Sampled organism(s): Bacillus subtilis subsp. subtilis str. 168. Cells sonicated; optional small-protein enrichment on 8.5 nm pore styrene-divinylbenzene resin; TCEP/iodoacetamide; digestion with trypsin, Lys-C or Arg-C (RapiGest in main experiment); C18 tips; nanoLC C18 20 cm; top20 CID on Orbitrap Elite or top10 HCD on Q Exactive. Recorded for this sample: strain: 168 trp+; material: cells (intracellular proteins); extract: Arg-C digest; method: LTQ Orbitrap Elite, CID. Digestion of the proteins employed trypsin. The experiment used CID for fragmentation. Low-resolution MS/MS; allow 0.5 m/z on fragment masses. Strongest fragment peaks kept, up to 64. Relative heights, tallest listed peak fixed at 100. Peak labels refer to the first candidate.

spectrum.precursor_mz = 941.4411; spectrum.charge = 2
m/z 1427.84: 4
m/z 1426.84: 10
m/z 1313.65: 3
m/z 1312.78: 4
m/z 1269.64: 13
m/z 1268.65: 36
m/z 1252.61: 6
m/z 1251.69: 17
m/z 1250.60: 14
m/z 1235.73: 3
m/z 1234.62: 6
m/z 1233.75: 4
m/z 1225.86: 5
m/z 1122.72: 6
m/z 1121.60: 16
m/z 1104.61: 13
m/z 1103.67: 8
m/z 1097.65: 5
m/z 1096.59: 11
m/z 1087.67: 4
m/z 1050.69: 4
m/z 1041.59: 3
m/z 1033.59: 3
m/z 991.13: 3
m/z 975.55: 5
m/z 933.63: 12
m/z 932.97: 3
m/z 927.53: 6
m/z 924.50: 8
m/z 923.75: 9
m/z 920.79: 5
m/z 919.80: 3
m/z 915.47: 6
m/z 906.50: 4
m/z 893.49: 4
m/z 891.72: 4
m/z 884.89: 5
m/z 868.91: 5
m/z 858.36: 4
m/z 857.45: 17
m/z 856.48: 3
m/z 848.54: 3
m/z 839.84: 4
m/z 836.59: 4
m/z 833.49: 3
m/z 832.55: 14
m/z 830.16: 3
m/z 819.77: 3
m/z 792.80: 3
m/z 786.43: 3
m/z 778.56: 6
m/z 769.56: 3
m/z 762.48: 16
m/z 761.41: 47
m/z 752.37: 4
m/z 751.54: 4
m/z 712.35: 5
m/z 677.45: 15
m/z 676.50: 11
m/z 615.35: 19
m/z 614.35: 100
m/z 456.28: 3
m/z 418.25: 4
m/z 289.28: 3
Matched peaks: {"y2": 289.28, "y3": 418.25, "y5": 614.35, "y6": 761.41, "y7": 832.55, "y8": 933.63, "y9": 1096.59, "y11": 1312.78, "y12": 1426.84, "b4": 456.28, "b7": 786.43, "b9": 1050.69, "b10": 1121.60, "b11": 1268.65, "y8-18": 915.47, "b9-17": 1033.59, "b10-18": 1103.67, "b10-17": 1104.61, "b11-18": 1250.60, "b11-17": 1251.69, "y5 isotope": 615.35, "y6 isotope": 762.48, "y7 isotope": 833.49, "y9 isotope": 1097.65, "b10 isotope": 1122.72, "b11-17 isotope": 1252.61, "b11 isotope": 1269.64, "y11 isotope": 1313.65, "y12 isotope": 1427.84}
Shortlist: {"NLDINSEYTAFPVENR": "90%"}
Mods: none; Chemical formula: C82H124N22O29; Mass error: -12.1 ppm; Explained intensity: 69%; From protein: Global transcriptional regulator CodY (codY, P39779); Location: 88-103; Specificity: one end was not made by the enzyme